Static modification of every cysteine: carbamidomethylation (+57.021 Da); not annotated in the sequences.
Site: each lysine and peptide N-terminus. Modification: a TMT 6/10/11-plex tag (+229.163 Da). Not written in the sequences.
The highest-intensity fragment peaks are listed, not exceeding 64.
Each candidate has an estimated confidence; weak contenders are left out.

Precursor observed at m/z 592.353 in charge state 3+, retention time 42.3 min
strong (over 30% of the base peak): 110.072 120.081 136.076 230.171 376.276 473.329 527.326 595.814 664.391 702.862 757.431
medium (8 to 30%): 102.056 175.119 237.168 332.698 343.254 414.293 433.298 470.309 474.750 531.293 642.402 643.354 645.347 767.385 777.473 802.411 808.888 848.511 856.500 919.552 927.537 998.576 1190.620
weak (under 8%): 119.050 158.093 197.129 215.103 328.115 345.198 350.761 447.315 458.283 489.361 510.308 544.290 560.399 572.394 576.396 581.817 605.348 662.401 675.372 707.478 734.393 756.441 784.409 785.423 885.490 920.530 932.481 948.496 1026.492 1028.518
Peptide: LALDDVAALHGPVVR
Match probability: 0.99
Could also be: none
Molecular formula: C77[13C]4H136N21[15N]O22
Calculated monoisotopic mass: 1774.0304 Da
Protein's organism: Homo sapiens
Fragment assignments: immonium H = 110.072; y1-NH3 = 158.093; y1 = 175.119; internal-PV = 197.129; internal-DV = 215.103; tag ion = 230.171; y6^2+ = 332.698; b1 = 343.254; b2 = 414.293; y4 = 470.309; y5-NH3 = 510.308; y5 = 527.326; b4 = 642.402; y6 = 664.391; b5 = 757.431; y7 = 777.473; y8 = 848.511; b6 = 856.500; y9 = 919.552; b7 = 927.537; b8 = 998.576

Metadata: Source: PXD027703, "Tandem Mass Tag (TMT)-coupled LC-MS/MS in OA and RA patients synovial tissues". Derived from Homo sapiens. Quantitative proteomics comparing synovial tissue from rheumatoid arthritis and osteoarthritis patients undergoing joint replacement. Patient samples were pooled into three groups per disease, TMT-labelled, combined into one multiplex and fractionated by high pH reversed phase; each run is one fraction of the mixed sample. Conditions of this sample: run type: fraction series; material: synovial tissue; mixed groups: rheumatoid arthritis pools and osteoarthritis pools; extract: high pH reversed-phase peptide fraction. The proteins underwent trypsin digestion. The mass spectrometer used was Q Exactive, with HCD as the fragmentation method.